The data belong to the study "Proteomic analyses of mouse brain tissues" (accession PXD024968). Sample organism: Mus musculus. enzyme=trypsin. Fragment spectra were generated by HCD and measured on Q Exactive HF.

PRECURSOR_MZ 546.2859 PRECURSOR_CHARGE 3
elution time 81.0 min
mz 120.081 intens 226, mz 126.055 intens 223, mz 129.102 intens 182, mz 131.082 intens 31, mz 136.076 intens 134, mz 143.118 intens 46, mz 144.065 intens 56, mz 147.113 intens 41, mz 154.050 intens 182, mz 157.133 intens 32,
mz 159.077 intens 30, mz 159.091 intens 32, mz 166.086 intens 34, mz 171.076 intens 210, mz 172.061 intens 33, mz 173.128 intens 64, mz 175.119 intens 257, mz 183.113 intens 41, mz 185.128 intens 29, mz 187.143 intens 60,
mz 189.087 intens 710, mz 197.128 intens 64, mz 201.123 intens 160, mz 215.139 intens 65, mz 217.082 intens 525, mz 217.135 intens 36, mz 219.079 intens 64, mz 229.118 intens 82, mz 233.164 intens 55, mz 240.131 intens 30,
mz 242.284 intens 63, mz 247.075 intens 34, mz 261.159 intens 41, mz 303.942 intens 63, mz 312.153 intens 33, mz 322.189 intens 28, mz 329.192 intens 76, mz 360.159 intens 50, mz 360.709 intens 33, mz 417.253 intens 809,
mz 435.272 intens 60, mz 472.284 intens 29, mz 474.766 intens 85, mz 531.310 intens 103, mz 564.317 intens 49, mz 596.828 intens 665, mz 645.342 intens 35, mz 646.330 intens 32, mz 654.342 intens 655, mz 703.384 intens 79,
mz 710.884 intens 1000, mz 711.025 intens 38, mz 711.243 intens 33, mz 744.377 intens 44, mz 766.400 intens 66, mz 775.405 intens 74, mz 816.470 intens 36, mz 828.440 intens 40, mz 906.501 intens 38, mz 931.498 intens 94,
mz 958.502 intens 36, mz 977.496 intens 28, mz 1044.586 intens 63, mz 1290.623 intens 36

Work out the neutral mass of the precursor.
From (m/z − 1.00728) × 3 we get 1635.836 Da.

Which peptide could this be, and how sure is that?
SELDMLDIREIFR - 99%

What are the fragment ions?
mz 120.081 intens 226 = F immonium, mz 126.055 intens 223 = ?, mz 129.102 intens 182 = ?, mz 131.082 intens 31 = ?, mz 136.076 intens 134 = ?, mz 143.118 intens 46 = ?, mz 144.065 intens 56 = ?, mz 147.113 intens 41 = ?, mz 154.050 intens 182 = ?, mz 157.133 intens 32 = ?,
mz 159.077 intens 30 = ?, mz 159.091 intens 32 = ?, mz 166.086 intens 34 = ?, mz 171.076 intens 210 = ?, mz 172.061 intens 33 = ?, mz 173.128 intens 64 = ?, mz 175.119 intens 257 = y1, mz 183.113 intens 41 = ?, mz 185.128 intens 29 = ?, mz 187.143 intens 60 = ?,
mz 189.087 intens 710 = a2, mz 197.128 intens 64 = ?, mz 201.123 intens 160 = int(LD-CO), mz 215.139 intens 65 = ?, mz 217.082 intens 525 = b2, mz 217.135 intens 36 = ?, mz 219.079 intens 64 = int(DM-CO), mz 229.118 intens 82 = int(LD), mz 233.164 intens 55 = int(IF-CO), mz 240.131 intens 30 = ?,
mz 242.284 intens 63 = ?, mz 247.075 intens 34 = int(DM), mz 261.159 intens 41 = int(IF), mz 303.942 intens 63 = ?, mz 312.153 intens 33 = b3-H2O, mz 322.189 intens 28 = y2, mz 329.192 intens 76 = ?, mz 360.159 intens 50 = int(LDM), mz 360.709 intens 33 = y5++, mz 417.253 intens 809 = y6++,
mz 435.272 intens 60 = y3, mz 472.284 intens 29 = ?, mz 474.766 intens 85 = y7++, mz 531.310 intens 103 = y8++, mz 564.317 intens 49 = y4, mz 596.828 intens 665 = y9++, mz 645.342 intens 35 = y10-H2O++, mz 646.330 intens 32 = ?, mz 654.342 intens 655 = y10++, mz 703.384 intens 79 = y5-NH3,
mz 710.884 intens 1000 = y11++, mz 711.025 intens 38 = ?, mz 711.243 intens 33 = ?, mz 744.377 intens 44 = ?, mz 766.400 intens 66 = y12-H2O++, mz 775.405 intens 74 = y12++, mz 816.470 intens 36 = y6-NH3, mz 828.440 intens 40 = ?, mz 906.501 intens 38 = ?, mz 931.498 intens 94 = y7-NH3,
mz 958.502 intens 36 = ?, mz 977.496 intens 28 = ?, mz 1044.586 intens 63 = y8-NH3, mz 1290.623 intens 36 = ?

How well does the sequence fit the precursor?
With a calculated m/z of 546.2836, the error comes to +4.2 ppm.

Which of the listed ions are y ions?
y1, y2, y3, y4, y5, y6, y7, y8, y9, y10, y11 and y12.

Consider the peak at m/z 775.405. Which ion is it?
Peak at m/z 775.405, assigned y12++: the last 12 residues (ELDMLDIREIFR), charge 2+.